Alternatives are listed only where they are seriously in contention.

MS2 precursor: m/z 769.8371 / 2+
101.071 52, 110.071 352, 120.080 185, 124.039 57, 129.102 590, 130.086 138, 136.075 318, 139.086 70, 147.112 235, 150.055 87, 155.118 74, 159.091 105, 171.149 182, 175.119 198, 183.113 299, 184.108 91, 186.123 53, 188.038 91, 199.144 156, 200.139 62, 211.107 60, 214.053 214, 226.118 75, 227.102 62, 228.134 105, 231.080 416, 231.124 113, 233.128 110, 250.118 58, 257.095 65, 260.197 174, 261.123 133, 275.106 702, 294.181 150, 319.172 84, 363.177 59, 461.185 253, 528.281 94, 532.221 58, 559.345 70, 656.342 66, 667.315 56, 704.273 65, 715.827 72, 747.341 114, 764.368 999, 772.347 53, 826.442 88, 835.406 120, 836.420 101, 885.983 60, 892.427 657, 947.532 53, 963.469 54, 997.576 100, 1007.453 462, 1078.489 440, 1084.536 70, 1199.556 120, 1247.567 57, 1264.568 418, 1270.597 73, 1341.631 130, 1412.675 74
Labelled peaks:
- Imm-Q, 101.071
- Imm-Y, 136.075
- Imm-W, 159.091
- y1, 175.119
- int(GAP), 226.118
- b2-H2O, 257.095
- b2, 275.106
- y3, 319.172
- b3, 461.185
- b4, 532.221
- y6, 667.315
- b6, 704.273
- y7-NH3, 747.341
- y7, 764.368
- y8, 835.406
- y9, 892.427
- y10, 1007.453
- y11, 1078.489
- y12, 1264.568
Peptide candidates:
* [Acetyl]-TMWADGAPGYQSGR	80%
* none of these	20%
Precursor neutral mass: 1537.660 Da

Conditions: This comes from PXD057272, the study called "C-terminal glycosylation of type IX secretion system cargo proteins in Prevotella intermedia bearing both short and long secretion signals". Species sampled: Prevotella intermedia ATCC 25611 = DSM 20706. Recorded for this sample: strain: ATCC 25611; medium: brain-heart infusion and tryptic soy broth with hemin, vitamin K and cysteine; time: 24 h growth. The digesting enzyme was trypsin. Data acquired on Orbitrap Fusion Lumos.